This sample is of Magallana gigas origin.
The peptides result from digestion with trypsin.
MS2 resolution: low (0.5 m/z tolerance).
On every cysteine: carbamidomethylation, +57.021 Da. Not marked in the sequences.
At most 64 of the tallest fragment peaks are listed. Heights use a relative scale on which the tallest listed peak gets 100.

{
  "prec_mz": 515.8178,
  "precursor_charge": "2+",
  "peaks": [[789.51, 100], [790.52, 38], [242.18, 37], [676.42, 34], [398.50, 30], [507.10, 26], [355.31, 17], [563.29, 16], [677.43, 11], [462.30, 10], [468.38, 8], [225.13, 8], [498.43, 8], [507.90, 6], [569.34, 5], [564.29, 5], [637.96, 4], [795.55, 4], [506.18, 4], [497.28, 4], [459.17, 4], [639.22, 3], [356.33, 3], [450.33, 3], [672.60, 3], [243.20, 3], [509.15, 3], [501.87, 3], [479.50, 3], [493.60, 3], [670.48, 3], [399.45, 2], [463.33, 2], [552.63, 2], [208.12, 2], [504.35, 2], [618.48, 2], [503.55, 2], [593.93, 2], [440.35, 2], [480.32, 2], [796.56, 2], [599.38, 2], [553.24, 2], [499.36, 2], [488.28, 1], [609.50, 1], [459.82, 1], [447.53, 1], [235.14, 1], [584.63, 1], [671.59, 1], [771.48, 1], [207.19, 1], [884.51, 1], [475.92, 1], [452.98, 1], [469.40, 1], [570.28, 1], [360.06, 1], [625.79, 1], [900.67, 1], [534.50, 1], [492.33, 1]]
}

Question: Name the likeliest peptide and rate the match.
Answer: {"LQLLTPFAK": "99%"}

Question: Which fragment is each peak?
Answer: 225.13 = b2-NH3; 242.18 = b2; 355.31 = b3; 356.33 = b3 M+1; 450.33 = b4-H2O; 462.30 = y4; 463.33 = y4 M+1; 468.38 = b4; 469.40 = b4 M+1; 507.10 = p-H2O^2; 563.29 = y5; 564.29 = y5 M+1; 569.34 = b5; 570.28 = b5 M+1; 676.42 = y6; 677.43 = y6 M+1; 789.51 = y7; 790.52 = y7 M+1; 795.55 = b7-H2O

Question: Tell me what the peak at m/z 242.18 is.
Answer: Assignment for m/z 242.18: b2, i.e. the first 2 residues (LQ), charge 1+.

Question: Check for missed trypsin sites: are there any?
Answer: Missed sites: 0.